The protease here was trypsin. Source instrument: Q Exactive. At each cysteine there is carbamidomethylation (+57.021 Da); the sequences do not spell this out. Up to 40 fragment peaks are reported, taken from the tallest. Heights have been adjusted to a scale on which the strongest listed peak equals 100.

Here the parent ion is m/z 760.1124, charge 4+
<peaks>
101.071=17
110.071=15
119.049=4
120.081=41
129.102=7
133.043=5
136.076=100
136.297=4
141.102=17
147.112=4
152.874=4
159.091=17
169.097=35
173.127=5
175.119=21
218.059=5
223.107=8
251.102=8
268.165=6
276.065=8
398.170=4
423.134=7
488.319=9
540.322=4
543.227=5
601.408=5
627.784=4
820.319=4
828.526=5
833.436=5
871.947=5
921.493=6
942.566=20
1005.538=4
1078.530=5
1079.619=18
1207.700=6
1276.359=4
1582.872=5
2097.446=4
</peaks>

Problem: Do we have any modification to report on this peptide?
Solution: No.

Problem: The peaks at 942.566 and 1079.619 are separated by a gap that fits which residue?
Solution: A residue mass of 137.059, that of histidine (H), matches the observed gap of 137.053.

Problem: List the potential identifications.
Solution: GCSYFYSYPAVCDFLQHNNLLSILR
P(correct): 0.99

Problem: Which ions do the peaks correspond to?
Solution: 101.07 imm. Q, 110.07 imm. H, 120.08 imm. F, 133.04 imm. C(cam), 136.08 imm. Y, 141.10 int PA-28, 169.10 int PA, 175.12 y1, 218.06 b2, 223.11 int SY-28, 251.10 int SY, 268.17 int PAV, 276.07 int CD, 398.17 int SYF, 423.13 int CDF, 488.32 y4, 540.32 y9^2+, 543.23 int PAVCD, 601.41 y5, 828.53 y7, 871.95 y14^2+, 921.49 y15^2+, 942.57 y8, 1005.54 y17^2+, 1078.53 y18-17^2+, 1079.62 y9, 1207.70 y10, 1582.87 y13

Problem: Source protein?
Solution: Protein phosphatase 3 catalytic subunit alpha (Ppp3ca, P63328), residues 255 to 279.

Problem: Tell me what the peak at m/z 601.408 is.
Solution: You are looking at y5 at m/z 601.408, which corresponds to the last 5 residues (LSILR), charge 1+.

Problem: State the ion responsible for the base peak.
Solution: You are looking at imm. Y at m/z 136.076, which corresponds to the immonium ion of tyrosine.

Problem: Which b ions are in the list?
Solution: b2.